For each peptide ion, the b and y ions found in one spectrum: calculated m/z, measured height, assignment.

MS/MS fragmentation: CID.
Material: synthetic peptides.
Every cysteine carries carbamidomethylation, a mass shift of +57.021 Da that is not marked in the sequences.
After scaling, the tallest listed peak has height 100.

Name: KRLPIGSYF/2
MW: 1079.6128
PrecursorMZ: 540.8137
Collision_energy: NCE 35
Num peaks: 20
166.0863 24 y(1)
285.2033 14 b(2)
304.7158 3 b(5)²⁺
329.1496 54 y(2)
333.2265 3 b(6)²⁺
376.7425 15 b(7)²⁺
398.2874 15 b(3)
416.1816 5 y(3)
458.2742 100 b(8)²⁺
473.2031 6 y(4)
476.7662 16 y(8)²⁺
495.3402 9 b(4)
586.2871 5 y(5)
608.4243 63 b(5)
665.4457 42 b(6)
683.3399 22 y(6)
752.4777 44 b(7)
796.4240 16 y(7)
915.5411 30 b(8)
952.5251 16 y(8)

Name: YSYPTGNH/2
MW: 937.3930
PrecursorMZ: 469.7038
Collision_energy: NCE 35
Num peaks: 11
251.1026 21 b(2)
263.1244 3 y(5)²⁺
327.1411 3 y(3)
344.6561 37 y(6)²⁺
388.1721 2 y(7)²⁺
414.1660 10 b(3)
428.1888 6 y(4)
511.2187 1 b(4)
525.2416 100 y(5)
688.3049 45 y(6)
775.3369 6 y(7)

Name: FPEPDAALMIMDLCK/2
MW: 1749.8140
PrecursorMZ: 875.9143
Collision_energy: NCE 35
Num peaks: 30
307.1435 8 y(2)
374.1711 24 b(3)
420.2275 15 y(3)
471.2238 1 b(4)
535.2545 13 y(4)
547.7740 1 y(9)²⁺
583.2925 2 y(10)²⁺
586.2507 16 b(5)
640.8060 2 y(11)²⁺
657.2878 7 b(6)
666.2949 31 y(5)
689.3324 24 y(12)²⁺
728.3250 9 b(7)
753.8537 4 y(13)²⁺
779.3790 33 y(6)
802.3801 32 y(14)²⁺
841.4091 12 b(8)
910.4195 41 y(7)
972.4495 13 b(9)
1023.5035 34 y(8)
1085.5336 14 b(10)
1094.5406 25 y(9)
1165.5778 24 y(10)
1216.5741 8 b(11)
1280.6047 5 y(11)
1331.6011 20 b(12)
1377.6575 100 y(12)
1444.6851 4 b(13)
1506.7001 15 y(13)
1604.7157 5 b(14)

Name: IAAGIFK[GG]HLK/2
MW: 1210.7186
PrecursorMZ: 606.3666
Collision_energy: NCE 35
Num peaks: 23
185.1284 5 b(2)
256.1656 2 b(3)
260.1969 5 y(2)
313.1870 13 b(4)
393.7347 4 y(5)²⁺
397.2558 11 y(3)
426.2711 7 b(5)
450.2767 4 y(6)²⁺
476.7718 2 b(8)²⁺
478.7874 23 y(7)²⁺
514.3060 100 y(8)²⁺
533.3138 3 b(9)²⁺
549.8246 52 y(9)²⁺
573.3395 3 b(6)
639.3937 16 y(4)
786.4621 63 y(5)
815.4774 8 b(7)
899.5461 23 y(6)
952.5363 9 b(8)
956.5676 18 y(7)
1027.6047 16 y(8)
1065.6204 13 b(9)
1098.6418 2 y(9)

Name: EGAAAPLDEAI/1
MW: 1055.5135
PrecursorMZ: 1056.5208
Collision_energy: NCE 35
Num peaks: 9
400.1827 2 b(5)
447.2086 2 y(4)
497.2354 1 b(6)
610.3195 8 b(7)
657.3454 100 y(6)
725.3464 20 b(8)
728.3825 19 y(7)
854.3890 30 b(9)
925.4261 76 b(10)

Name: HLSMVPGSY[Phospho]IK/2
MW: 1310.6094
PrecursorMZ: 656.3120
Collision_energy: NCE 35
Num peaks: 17
251.1503 34 b(2)
338.1823 4 b(3)
469.2228 6 b(4)
503.2265 2 y(3)
568.2912 50 b(5)
583.2592 1 b(10)²⁺
587.7825 2 y(10)²⁺
590.2585 2 y(4)
647.2800 95 y(5)
744.3328 100 y(6)
809.3975 2 b(8)
843.4012 13 y(7)
974.4417 13 y(8)
1052.4271 3 b(9)
1061.4738 89 y(9)
1165.5111 6 b(10)
1174.5577 10 y(10)